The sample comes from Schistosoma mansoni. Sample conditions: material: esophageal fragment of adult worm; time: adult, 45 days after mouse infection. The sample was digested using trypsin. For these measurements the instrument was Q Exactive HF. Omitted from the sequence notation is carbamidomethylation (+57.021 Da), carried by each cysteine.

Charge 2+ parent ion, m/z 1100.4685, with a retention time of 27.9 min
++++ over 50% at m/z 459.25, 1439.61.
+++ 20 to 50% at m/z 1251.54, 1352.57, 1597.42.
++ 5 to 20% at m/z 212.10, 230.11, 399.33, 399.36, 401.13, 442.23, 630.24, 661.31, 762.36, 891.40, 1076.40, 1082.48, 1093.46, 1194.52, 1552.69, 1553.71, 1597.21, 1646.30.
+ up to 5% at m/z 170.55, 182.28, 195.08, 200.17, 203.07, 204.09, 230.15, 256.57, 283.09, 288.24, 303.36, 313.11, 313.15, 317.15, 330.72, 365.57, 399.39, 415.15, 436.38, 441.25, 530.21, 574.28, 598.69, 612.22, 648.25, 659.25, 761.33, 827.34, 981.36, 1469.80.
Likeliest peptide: TQSDSEISTGTSDETSDPNTK
ID confidence: almost certain
Could also be: n/a
PTMs: none | Theoretical neutral mass: 2198.9299 Da | Bonds covered: 13 of 20 | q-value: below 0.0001 | From protein: GMP synthase (glutamine-hydrolyzing) (G4M0Y0) | Residues: 305-325 | Organism: Schistosoma mansoni | Precursor neutral mass: 2198.922 Da | Order not shown by the fragments: T1-Q2, D4-E6, G10-T11, P18-K21
Annotated peaks:
459.25	y4
574.28	y5 +D
661.31	y6 +S
762.36	y7 +T
891.40	y8 +E
1093.46	y10 +SD
1251.54	y12 +GT
1352.57	y13 +T
1439.61	y14 +S
1552.69	y15 +I
230.11	b2 +TQ
317.15	b3 +S
648.25	b6 +DSE
761.33	b7 +I
1194.52	b12
230.15	y2-H2O
441.25	y4-H2O
442.23	y4-NH3
212.10	b2-H2O
415.15	b4-NH3
630.24	b6-H2O
203.07	int(SD)
313.15	int(PNT)